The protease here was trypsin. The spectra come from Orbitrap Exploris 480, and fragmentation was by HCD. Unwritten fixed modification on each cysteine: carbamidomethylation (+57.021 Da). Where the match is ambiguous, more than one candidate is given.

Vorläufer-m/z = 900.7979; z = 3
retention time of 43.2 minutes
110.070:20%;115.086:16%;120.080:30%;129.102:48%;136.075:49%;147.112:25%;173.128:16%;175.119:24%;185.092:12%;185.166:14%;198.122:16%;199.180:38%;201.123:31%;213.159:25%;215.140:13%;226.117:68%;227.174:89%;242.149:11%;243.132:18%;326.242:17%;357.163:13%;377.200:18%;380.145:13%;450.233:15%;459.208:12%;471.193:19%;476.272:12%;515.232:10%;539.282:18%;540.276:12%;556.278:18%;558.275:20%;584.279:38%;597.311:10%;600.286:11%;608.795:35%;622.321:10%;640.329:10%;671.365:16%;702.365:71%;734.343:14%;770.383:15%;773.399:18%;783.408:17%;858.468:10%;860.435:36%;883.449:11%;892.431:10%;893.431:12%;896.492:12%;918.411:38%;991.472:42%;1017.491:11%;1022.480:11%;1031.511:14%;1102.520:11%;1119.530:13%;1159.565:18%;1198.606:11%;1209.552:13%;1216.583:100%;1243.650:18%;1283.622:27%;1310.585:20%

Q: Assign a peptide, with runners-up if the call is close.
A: ILVPSPSVATYDLQPQMSAPEVTEK
Chance of being right: 99%
Could also be: none found

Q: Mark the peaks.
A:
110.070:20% ?;115.086:16% ?;120.080:30% ?;129.102:48% y1-18;136.075:49% immonium Y;147.112:25% y1;173.128:16% int. VT-28;175.119:24% ?;185.092:12% int. PS;185.166:14% int. LV-28;198.122:16% int. QP-28;199.180:38% a2;201.123:31% int. VT;213.159:25% int. LV;215.140:13% ?;226.117:68% int. QP;227.174:89% b2;242.149:11% int. LQ;243.132:18% ?;326.242:17% b3;357.163:13% ?;377.200:18% y3;380.145:13% int. TYD;450.233:15% ?;459.208:12% int. EVTE;471.193:19% ?;476.272:12% y4;515.232:10% ?;539.282:18% int. PSPSVA;540.276:12% ?;556.278:18% ?;558.275:20% ?;584.279:38% ?;597.311:10% ?;600.286:11% y11-17^2;608.795:35% y11^2;622.321:10% ?;640.329:10% ?;671.365:16% ?;702.365:71% y6;734.343:14% ?;770.383:15% ?;773.399:18% y7;783.408:17% ?;858.468:10% ?;860.435:36% y8;883.449:11% ?;892.431:10% ?;893.431:12% ?;896.492:12% ?;918.411:38% ?;991.472:42% y9;1017.491:11% ?;1022.480:11% ?;1031.511:14% ?;1102.520:11% ?;1119.530:13% y10;1159.565:18% ?;1198.606:11% ?;1209.552:13% ?;1216.583:100% y11;1243.650:18% b12;1283.622:27% ?;1310.585:20% ?

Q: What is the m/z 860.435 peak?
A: You are looking at y8 at m/z 860.435, which corresponds to the last 8 residues (SAPEVTEK), charge 1+.

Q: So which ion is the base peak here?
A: m/z 1216.583 is y11: the last 11 residues (PQMSAPEVTEK), charge 1+.